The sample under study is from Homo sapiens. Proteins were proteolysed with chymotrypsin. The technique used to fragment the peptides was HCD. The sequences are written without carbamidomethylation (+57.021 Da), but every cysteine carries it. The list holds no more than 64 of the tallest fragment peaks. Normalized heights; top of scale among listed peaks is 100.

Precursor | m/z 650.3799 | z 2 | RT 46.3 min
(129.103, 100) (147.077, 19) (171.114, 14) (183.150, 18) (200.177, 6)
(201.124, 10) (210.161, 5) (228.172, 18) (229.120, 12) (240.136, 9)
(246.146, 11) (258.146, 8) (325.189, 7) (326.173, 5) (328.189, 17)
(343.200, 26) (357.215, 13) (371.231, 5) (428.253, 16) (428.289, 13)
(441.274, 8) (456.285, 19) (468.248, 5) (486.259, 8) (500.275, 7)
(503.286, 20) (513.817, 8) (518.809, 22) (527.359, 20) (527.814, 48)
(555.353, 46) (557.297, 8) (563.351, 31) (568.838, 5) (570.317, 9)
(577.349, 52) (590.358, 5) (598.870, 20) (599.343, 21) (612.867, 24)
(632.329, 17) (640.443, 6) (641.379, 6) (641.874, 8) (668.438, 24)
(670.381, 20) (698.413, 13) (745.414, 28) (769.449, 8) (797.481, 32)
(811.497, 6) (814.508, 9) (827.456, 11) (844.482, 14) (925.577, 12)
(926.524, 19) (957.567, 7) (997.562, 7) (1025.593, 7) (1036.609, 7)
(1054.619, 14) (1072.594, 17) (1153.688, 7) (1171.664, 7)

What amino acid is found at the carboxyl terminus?
Glycine (G)

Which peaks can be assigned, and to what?
147.077 y2 +AG; 246.146 y3 +V; 503.286 y5 +KE; 632.329 y6 +E; 745.414 y7 +L; 844.482 y8 +V; 957.567 y9 +L; 1072.594 y10 +D; 1171.664 y11 +V; 228.172 b2 +KV; 343.200 b3 +D; 456.285 b4 +L; 555.353 b5 +V; 668.438 b6 +L; 797.481 b7 +E; 925.577 b8 +K; 1054.619 b9 +E; 527.814 b9++; 1153.688 b10 +V; 577.349 b10++; 612.867 b11++ +A; 486.259 y5-NH3; 827.456 y8-NH3; 210.161 b2-H2O; 325.189 b3-H2O; 326.173 b3-NH3; 1036.609 b9-H2O; 518.809 b9-H2O++; 568.838 b10-NH3++; 200.177 a2; 428.289 a4; 527.359 a5; 640.443 a6; 641.379 p-H2O++; 641.874 p-NH3++; 171.114 VA internal; 201.124 DL-CO internal; 229.120 DL internal; 240.136 EK-H2O internal; 258.146 EK internal; 328.189 VDL internal; 357.215 KEV internal; 371.231 LEK internal; 428.253 KEVA internal; 441.274 DLVL internal; 500.275 LEKE internal

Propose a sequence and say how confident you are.
- KVDLVLEKEVAG 99%

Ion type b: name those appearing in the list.
b2, b3, b4, b5, b6, b7, b8, b9, b10 and b11.

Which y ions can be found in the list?
y2, y3, y5, y6, y7, y8, y9, y10 and y11.

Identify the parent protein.
Ganglioside GM2 activator (GM2A, P17900), residues 81 to 92.

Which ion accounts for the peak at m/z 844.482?
m/z 844.482 = y8; the last 8 residues (VLEKEVAG), charge 1+.